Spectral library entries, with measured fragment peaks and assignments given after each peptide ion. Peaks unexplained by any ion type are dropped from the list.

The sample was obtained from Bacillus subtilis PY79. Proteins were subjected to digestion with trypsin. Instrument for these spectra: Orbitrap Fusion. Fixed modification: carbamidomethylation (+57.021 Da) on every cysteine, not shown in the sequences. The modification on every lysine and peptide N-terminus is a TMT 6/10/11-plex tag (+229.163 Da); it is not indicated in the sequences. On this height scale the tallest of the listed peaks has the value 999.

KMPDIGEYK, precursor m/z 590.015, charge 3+
136.075, 59 "imm(Y)";
230.170, 599 "tag ion";
376.276, 423 "y1";
539.341, 148 "y2";
559.435, 113 "a1";
587.429, 203 "b1";
668.385, 46 "y3";
690.476, 167 "a2";
718.470, 176 "b2";
725.405, 204 "y4";
838.489, 236 "y5";
930.550, 999 "b4";
953.517, 43 "y6";
1043.635, 72 "b5";
1050.569, 201 "y7";
1100.660, 108 "b6";
1181.609, 74 "y8";
1201.698, 102 "a7";
1229.697, 192 "b7";
1364.771, 36 "a8";
1392.765, 58 "b8"
Chance of being right: 99%

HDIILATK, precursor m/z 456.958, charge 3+
110.071, 191 "imm(H)";
230.170, 301 "tag ion";
367.230, 133 "b1";
376.276, 299 "y1";
459.313, 16 "y2-H2O";
477.325, 293 "y2";
482.257, 999 "b2";
530.351, 79 "y3-H2O";
548.362, 333 "y3";
567.347, 405 "a3";
595.341, 590 "b3";
643.435, 38 "y4-H2O";
661.447, 193 "y4";
680.431, 64 "a4";
708.426, 217 "b4";
774.530, 15 "y5"
Chance of being right: 99%

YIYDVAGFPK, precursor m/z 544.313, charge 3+
120.081, 326 "imm(F)";
136.076, 39 "imm(Y)";
230.171, 218 "tag ion";
279.098, 24 "int YD";
365.240, 28 "a1";
376.277, 299 "y1";
393.235, 120 "b1";
473.330, 944 "y2";
478.324, 31 "a2";
506.319, 174 "b2";
620.398, 25 "y3";
641.387, 15 "a3";
669.383, 84 "b3";
677.420, 83 "y4";
748.457, 37 "y5";
784.409, 999 "b4";
855.482, 34 "a5";
883.478, 224 "b5";
954.515, 115 "b6";
1011.537, 186 "b7"
Chance of being right: 99%

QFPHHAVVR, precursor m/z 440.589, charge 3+
110.071, 863 "imm(H)";
112.087, 18 "imm(R-NH3)";
120.081, 205 "imm(F)";
143.118, 40 "int AV-CO";
158.093, 86 "y1-NH3";
171.113, 52 "int AV";
171.149, 31 "int VV-CO";
175.119, 342 "y1";
181.109, 79 "int HA-CO";
199.144, 22 "int VV";
207.124, 67 "int PH-CO";
209.104, 221 "int HA";
230.171, 258 "tag ion";
235.119, 35 "int PH";
257.161, 155 "y2-NH3";
274.188, 51 "y2";
275.125, 39 "int HH";
308.172, 116 "int HAV";
330.234, 213 "a1";
358.230, 922 "b1";
359.710, 32 "y6++";
373.257, 138 "y3";
407.241, 42 "int HAVV";
427.267, 24 "y4-NH3";
444.294, 680 "y4";
474.258, 23 "b6++";
477.304, 312 "a2";
505.299, 999 "b2";
564.328, 64 "y5-NH3";
581.353, 613 "y5";
602.352, 58 "b3";
711.416, 216 "a4";
718.413, 128 "y6";
739.411, 316 "b4";
815.467, 103 "y7";
848.474, 81 "a5";
876.470, 76 "b5"
Chance of being right: 99%